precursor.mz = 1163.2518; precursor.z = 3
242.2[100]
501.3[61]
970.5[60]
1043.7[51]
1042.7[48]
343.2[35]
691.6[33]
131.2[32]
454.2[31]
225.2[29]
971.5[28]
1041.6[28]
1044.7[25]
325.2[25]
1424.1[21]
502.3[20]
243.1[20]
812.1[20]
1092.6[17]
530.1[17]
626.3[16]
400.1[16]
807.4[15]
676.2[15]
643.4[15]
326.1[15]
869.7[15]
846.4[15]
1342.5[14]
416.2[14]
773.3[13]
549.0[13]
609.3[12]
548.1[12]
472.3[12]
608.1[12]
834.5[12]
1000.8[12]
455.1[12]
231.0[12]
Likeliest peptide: IQTEGNYGGLGLTVSMEDGAIKVIAPQEDTPAGR (confidence 90%)
Formula: C149H243N41O53S; Theoretical neutral mass: 3486.7301 Da; Matched intensity: 65%; Neutral mass: 3486.734 Da; Residues the ladder does not order: I1-Q2, G5-N6, Y7-T13, S15-E17, G19-I21, K22-I24, P26-D29, P31-R34
Fragment matches: b2-NH3 at 225.2, b2 at 242.2, b3-H2O at 325.2, b3 at 343.2, y4 at 400.1, b4-H2O at 454.2, b4-H2O isotope at 455.1, b4 at 472.3, y5 at 501.3, y5 isotope at 502.3, b6-NH3 at 626.3, b6 at 643.4, y13^2 at 691.6, y16^2 at 812.1, b8-NH3 at 846.4, y17^2 at 869.7, y9 at 970.5, y9 isotope at 971.5, y10 at 1041.6, y20^2 at 1042.7, y21^2 at 1092.6

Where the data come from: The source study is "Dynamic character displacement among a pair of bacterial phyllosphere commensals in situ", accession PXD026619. Species in the dataset: Rhizobium sp. Leaf68 and Sphingomonas sp. Leaf257. The digesting enzyme was trypsin. Spectra from Orbitrap Fusion, fragmentation method HCD. The fragment scans are low resolution (about ±0.5 m/z).